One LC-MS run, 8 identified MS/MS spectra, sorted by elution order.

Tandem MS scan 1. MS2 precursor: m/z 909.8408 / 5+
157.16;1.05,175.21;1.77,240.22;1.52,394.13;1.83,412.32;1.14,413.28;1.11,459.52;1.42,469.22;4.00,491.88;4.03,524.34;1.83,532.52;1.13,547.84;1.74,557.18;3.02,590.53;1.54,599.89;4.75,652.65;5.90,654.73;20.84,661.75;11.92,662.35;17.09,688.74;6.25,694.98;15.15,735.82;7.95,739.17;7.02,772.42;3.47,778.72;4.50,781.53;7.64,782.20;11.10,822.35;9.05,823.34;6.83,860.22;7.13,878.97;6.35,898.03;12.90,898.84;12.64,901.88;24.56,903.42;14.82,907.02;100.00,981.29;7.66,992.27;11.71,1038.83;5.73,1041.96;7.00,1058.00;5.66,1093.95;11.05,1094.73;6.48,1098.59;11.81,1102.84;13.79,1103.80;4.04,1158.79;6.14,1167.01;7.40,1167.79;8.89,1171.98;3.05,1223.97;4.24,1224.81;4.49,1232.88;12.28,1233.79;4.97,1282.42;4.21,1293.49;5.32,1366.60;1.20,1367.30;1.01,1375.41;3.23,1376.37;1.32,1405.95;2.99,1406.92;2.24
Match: RPYGRRPQYSNPPVQGEVMEGADNQGAGEQGRPVRQNMYR
Est. probability: 90%
Next best: none
Precursor error: -0.2 ppm; Source protein: Y-box-binding protein 1 (YBX1, P67809)
Fragment assignments:
m/z 469.22: y3
m/z 822.35: y22³⁺
m/z 860.22: y15²⁺
m/z 992.27: b17²⁺
m/z 1093.95: y20-H2O²⁺ or y20-NH3²⁺
m/z 1102.84: y20²⁺
m/z 1167.01: y21²⁺
m/z 1232.88: y22²⁺
m/z 1282.42: y23²⁺

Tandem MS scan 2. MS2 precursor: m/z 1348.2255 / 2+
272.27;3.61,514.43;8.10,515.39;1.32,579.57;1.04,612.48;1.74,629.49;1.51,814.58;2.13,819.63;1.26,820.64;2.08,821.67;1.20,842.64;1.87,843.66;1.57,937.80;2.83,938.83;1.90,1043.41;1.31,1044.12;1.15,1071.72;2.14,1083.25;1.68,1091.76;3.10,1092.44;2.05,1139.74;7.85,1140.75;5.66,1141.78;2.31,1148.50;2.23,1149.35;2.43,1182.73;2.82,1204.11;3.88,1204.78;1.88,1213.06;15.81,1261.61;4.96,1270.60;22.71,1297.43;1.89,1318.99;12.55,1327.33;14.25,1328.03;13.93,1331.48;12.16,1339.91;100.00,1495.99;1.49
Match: INIPPQRGPRPIREAGEQGDIEPR
Est. probability: 90%
Next best: none
Precursor error: +1.9 ppm; Source protein: Ras GTPase-activating protein-binding protein 1 (G3BP1, Q13283)
Fragment assignments:
m/z 272.27: y2
m/z 514.43: y4
m/z 515.39: y4 isotope
m/z 629.49: y5
m/z 814.58: y7
m/z 819.63: b7
m/z 1071.72: y10
m/z 1091.76: b20²⁺
m/z 1182.73: y11-H2O
m/z 1213.06: b22²⁺
m/z 1495.99: b13

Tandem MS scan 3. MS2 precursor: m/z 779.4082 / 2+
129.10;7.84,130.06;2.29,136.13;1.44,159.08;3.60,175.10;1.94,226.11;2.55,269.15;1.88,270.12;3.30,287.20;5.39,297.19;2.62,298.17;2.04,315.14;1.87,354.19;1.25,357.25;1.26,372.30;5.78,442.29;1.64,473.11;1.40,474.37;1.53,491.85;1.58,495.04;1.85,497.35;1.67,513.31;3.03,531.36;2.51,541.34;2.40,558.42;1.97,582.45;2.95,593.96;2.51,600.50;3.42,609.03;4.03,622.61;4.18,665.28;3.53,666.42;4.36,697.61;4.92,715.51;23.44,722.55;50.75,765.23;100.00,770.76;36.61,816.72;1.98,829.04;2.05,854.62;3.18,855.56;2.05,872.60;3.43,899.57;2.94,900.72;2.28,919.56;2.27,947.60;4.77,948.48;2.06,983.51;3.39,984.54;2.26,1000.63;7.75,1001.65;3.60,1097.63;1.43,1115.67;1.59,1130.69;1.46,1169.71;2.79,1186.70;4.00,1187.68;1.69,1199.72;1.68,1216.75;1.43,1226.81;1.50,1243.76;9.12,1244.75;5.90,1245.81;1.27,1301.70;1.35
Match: QWGWTQGRWPKK
Est. probability: 99%
Next best: none
Precursor error: +1.1 ppm; Source protein: Large ribosomal subunit protein uL22 (RPL17, P18621)
Fragment assignments:
m/z 129.10: y1-H2O
m/z 159.08: imm. W
m/z 287.20: a2
m/z 297.19: b2-H2O
m/z 541.34: b4-NH3
m/z 622.61: y10²⁺
m/z 715.51: y11²⁺
m/z 770.76: precursor-H2O²⁺
m/z 899.57: y7
m/z 983.51: b8-NH3
m/z 984.54: b8-NH3 isotope
m/z 1243.76: y10
m/z 1244.75: y10 isotope

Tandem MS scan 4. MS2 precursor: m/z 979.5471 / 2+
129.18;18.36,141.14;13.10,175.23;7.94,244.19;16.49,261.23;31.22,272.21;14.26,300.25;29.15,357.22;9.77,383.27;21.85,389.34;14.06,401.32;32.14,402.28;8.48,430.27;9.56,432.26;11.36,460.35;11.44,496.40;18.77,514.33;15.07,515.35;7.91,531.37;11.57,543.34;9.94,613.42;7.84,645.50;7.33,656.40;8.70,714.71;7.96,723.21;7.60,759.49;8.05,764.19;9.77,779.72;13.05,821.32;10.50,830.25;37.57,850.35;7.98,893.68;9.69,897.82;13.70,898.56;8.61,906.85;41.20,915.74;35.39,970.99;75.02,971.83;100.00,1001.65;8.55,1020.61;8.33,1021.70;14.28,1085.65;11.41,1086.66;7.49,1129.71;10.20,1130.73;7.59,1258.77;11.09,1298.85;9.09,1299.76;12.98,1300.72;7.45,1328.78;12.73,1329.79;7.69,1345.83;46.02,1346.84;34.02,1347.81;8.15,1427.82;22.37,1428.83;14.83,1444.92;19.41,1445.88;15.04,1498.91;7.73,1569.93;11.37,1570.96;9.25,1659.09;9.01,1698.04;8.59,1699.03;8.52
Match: LWTLVSEQTRVNAAKNK
Est. probability: 99%
Next best: none
Precursor error: +2.6 ppm; Source protein: Large ribosomal subunit protein uL15 (RPL27A, P46776)
Fragment assignments:
m/z 129.18: y1-H2O
m/z 244.19: y2-NH3
m/z 261.23: y2
m/z 272.21: a2
m/z 300.25: b2
m/z 383.27: b3-H2O
m/z 389.34: y3
m/z 401.32: b3
m/z 402.28: b3 isotope
m/z 460.35: y4
m/z 496.40: b4-H2O
m/z 514.33: b4 or y5-NH3
m/z 531.37: y5
m/z 613.42: b5
m/z 645.50: y6
m/z 723.21: y13²⁺
m/z 779.72: y14²⁺
m/z 830.25: y15²⁺
m/z 906.85: b16²⁺
m/z 970.99: precursor-H2O²⁺
m/z 1001.65: y9
m/z 1129.71: y10
m/z 1130.73: y10 isotope
m/z 1258.77: y11
m/z 1328.78: y12-NH3
m/z 1329.79: y12-NH3 isotope
m/z 1345.83: y12
m/z 1346.84: y12 isotope
m/z 1427.82: b12
m/z 1428.83: b12 isotope
m/z 1444.92: y13
m/z 1445.88: y13 isotope
m/z 1498.91: b13
m/z 1569.93: b14
m/z 1570.96: b14 isotope
m/z 1659.09: y15
m/z 1698.04: b15
m/z 1699.03: b15 isotope

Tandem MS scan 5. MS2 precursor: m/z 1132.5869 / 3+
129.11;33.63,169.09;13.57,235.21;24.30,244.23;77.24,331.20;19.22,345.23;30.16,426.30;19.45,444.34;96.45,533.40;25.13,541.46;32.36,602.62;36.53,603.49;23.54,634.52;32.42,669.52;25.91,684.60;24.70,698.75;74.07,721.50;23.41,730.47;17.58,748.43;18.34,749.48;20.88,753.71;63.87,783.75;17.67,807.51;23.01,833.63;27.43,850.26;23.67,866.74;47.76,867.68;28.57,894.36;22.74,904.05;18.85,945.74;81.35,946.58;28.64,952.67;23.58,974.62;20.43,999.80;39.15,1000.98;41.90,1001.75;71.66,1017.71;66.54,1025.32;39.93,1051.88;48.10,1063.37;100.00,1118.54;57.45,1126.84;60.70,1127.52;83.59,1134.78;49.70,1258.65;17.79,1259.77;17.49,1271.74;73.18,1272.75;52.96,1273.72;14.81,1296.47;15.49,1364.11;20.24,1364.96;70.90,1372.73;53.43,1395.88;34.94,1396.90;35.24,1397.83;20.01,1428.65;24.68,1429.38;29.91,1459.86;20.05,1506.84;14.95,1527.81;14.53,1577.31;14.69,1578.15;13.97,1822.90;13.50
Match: TNRSSVKTPEPVVPTAPEPHPTTSTDQPVTPK
Est. probability: 90%
Next best: none
Precursor error: +0.6 ppm; Source protein: Mediator of DNA damage checkpoint protein 1 (MDC1, Q14676)
Fragment assignments:
m/z 129.11: y1-H2O
m/z 244.23: y2
m/z 345.23: y3
m/z 426.30: y4-H2O
m/z 444.34: y4
m/z 541.46: y5
m/z 669.52: y6
m/z 698.75: b13²⁺
m/z 753.71: y14²⁺
m/z 866.74: y16²⁺
m/z 952.67: y18²⁺ or b27³⁺
m/z 1000.98: y19²⁺
m/z 1051.88: b30³⁺
m/z 1063.37: b20²⁺
m/z 1126.84: precursor-H2O³⁺
m/z 1271.74: y12
m/z 1272.75: y12 isotope
m/z 1364.11: b26²⁺
m/z 1395.88: b13
m/z 1396.90: b13 isotope
m/z 1428.65: b27²⁺

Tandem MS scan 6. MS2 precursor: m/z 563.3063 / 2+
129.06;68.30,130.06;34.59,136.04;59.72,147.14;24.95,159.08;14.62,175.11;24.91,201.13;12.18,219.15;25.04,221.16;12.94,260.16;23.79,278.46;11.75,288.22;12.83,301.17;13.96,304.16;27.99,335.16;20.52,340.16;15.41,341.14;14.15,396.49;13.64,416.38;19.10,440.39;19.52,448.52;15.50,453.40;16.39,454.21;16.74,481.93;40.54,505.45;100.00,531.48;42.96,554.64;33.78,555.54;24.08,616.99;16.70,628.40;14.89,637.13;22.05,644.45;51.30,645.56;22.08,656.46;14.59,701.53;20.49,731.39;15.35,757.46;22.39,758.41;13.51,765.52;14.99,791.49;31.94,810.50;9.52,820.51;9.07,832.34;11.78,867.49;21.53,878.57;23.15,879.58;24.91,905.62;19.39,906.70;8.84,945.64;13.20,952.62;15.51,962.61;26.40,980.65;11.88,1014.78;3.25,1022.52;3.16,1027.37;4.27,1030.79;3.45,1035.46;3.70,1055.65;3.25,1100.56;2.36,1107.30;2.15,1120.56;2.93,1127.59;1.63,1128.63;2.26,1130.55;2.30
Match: YGNFIDKLR
Est. probability: 99%
Next best: none
Precursor error: +0.2 ppm; Source protein: GTP-binding protein 10 (GTPBP10, A4D1E9)
Fragment assignments:
m/z 175.11: y1
m/z 221.16: b2
m/z 288.22: y2
m/z 335.16: b3
m/z 396.49: y6²⁺
m/z 416.38: y3
m/z 453.40: y7²⁺
m/z 454.21: a4
m/z 481.93: y8²⁺
m/z 531.48: y4
m/z 554.64: precursor-H2O²⁺
m/z 644.45: y5
m/z 645.56: y5 isotope
m/z 791.49: y6
m/z 820.51: b7-H2O
m/z 905.62: y7
m/z 906.70: y7 isotope
m/z 962.61: y8

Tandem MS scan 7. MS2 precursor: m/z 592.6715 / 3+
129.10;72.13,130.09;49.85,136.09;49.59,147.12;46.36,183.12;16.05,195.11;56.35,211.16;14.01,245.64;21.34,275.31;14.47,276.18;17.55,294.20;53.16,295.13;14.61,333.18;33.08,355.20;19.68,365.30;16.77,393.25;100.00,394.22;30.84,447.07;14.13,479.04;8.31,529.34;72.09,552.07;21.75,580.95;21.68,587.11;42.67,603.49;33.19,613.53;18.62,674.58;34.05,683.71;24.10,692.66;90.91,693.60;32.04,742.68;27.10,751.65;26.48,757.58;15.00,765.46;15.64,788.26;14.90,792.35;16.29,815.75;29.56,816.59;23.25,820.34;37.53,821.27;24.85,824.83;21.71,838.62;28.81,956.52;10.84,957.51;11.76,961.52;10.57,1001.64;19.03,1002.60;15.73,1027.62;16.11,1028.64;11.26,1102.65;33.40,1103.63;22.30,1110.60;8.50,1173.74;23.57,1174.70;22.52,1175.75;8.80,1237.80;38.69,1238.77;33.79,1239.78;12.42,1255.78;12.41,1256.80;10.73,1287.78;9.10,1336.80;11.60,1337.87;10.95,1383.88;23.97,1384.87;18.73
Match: HGVVPLATYMRIYKK
Est. probability: 99%
Next best: none
Precursor error: +0.6 ppm; Source protein: Large ribosomal subunit protein eL21 (RPL21, P46778)
Fragment assignments:
m/z 129.10: y1-H2O
m/z 136.09: imm. Y
m/z 147.12: y1
m/z 195.11: b2
m/z 245.64: b5²⁺
m/z 275.31: y2
m/z 276.18: b3-H2O or y4²⁺
m/z 294.20: b3
m/z 365.30: a4
m/z 393.25: b4
m/z 394.22: b4 isotope
m/z 447.07: b12³⁺
m/z 552.07: y8²⁺
m/z 603.49: b6
m/z 613.53: b11²⁺
m/z 674.58: b7
m/z 692.66: y11²⁺
m/z 751.65: b13²⁺
m/z 815.75: b14²⁺
m/z 820.34: y14²⁺
m/z 838.62: y6
m/z 1001.64: y7
m/z 1102.65: y8
m/z 1103.63: y8 isotope
m/z 1173.74: y9
m/z 1383.88: y11
m/z 1384.87: y11 isotope

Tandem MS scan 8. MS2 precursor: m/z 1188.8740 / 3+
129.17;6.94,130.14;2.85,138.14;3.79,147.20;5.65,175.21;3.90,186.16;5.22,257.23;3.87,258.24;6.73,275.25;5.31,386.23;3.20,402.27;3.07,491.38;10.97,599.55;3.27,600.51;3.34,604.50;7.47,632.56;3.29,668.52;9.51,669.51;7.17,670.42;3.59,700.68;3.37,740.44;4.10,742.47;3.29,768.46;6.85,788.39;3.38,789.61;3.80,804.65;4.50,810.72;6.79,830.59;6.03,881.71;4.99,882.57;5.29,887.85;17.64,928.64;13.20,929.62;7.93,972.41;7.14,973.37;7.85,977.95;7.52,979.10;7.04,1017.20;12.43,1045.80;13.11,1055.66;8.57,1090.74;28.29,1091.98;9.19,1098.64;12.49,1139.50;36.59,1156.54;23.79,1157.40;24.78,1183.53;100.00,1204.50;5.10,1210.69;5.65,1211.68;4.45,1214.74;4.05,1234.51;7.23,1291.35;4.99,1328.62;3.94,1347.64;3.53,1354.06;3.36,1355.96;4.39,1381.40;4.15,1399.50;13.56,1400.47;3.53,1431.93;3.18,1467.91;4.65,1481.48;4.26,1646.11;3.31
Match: NASEDNHSENTLYSNDNGSNLQREATVISEQK
Est. probability: 99%
Next best: none
Precursor error: +0.1 ppm; Source protein: Serum response factor-binding protein 1 (SRFBP1, Q8NEF9)
Fragment assignments:
m/z 147.20: y1
m/z 186.16: b2
m/z 257.23: y2-H2O
m/z 258.24: y2-NH3
m/z 275.25: y2
m/z 402.27: b4
m/z 491.38: y4
m/z 600.51: b11²⁺
m/z 604.50: y5
m/z 668.52: y18³⁺
m/z 740.44: a7
m/z 768.46: b7
m/z 804.65: y7
m/z 887.85: y16²⁺
m/z 1017.20: y27³⁺ or b19-NH3²⁺
m/z 1045.80: y19²⁺
m/z 1098.64: b10
m/z 1234.51: y22²⁺
m/z 1291.35: y23²⁺
m/z 1355.96: y24²⁺
m/z 1381.40: b25²⁺
m/z 1399.50: y25²⁺
m/z 1431.93: b26²⁺
m/z 1467.91: y26²⁺
m/z 1481.48: b27²⁺
m/z 1646.11: b30²⁺

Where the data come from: Source organism: Homo sapiens. The sample: strain: HEK293T; material: cells; extract: GFP-Trap immunoprecipitate, on-bead tryptic digest. Cleaved with trypsin. Instrument used: Orbitrap Fusion. Fragmentation used: HCD. Expect fragment mass errors of up to 0.5 m/z.